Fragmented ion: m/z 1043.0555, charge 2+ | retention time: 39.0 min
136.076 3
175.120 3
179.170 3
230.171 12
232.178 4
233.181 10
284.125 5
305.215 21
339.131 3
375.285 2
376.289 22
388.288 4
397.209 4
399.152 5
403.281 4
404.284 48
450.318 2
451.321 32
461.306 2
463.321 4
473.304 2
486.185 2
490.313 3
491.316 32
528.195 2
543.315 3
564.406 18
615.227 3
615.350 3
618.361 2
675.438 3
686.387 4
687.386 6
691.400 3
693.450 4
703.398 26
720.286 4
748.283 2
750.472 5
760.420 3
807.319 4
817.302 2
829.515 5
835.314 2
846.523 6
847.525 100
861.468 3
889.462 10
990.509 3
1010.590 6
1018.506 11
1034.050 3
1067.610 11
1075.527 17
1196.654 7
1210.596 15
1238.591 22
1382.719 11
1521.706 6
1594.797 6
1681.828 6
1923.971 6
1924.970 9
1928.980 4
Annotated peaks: 451.321 -> y1 +K[+304.2071]; 564.406 -> y2 +L; 693.450 -> y3 +E; 750.472 -> y4 +G; 847.525 -> y5 +P; 1010.590 -> y6 +Y; 1067.610 -> y7 +G; 1196.654 -> y8 +E; 1382.719 -> y10 +GE; 1594.797 -> y12 +PD; 1681.828 -> y13 +S; 404.284 -> b1 +[+304.2071]-V; 491.316 -> b2 +S; 703.398 -> b4 +PD; 760.420 -> b5 +G; 889.462 -> b6 +E; 1018.506 -> b7 +E; 1075.527 -> b8 +G; 1238.591 -> b9 +Y; 1521.706 -> b12 +PGE; 675.438 -> y3-H2O; 829.515 -> y5-H2O; 473.304 -> b2-H2O; 376.289 -> a1; 463.321 -> a2; 861.468 -> a6; 990.509 -> a7; 1210.596 -> a9; 1034.050 -> precursor-H2O^2+; 284.125 -> int PGE; 397.209 -> int PGEL; 399.152 -> int PDGE; 528.195 -> int PDGEE; 136.076 -> immonium Y; 305.215 -> cleaved tag
Match: [+304.2071]-VSPDGEEGYPGELK[+304.2071] (confidence 0.99)
Modified residues: a TMTpro tag on the N-terminus and a TMTpro tag on K14 | Calculated monoisotopic mass: 2084.0923 Da | Mass error: +2.0 ppm | Matched intensity: 80% | Bond coverage: 12 of 13 | Organism: Mus musculus

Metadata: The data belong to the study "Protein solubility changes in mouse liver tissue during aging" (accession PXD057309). The sample under study is from Mus musculus. Experimental condition: run type: fraction series; material: liver; fraction: 22. Digest: trypsin. Instrument: Orbitrap Exploris 480; fragmentation: HCD.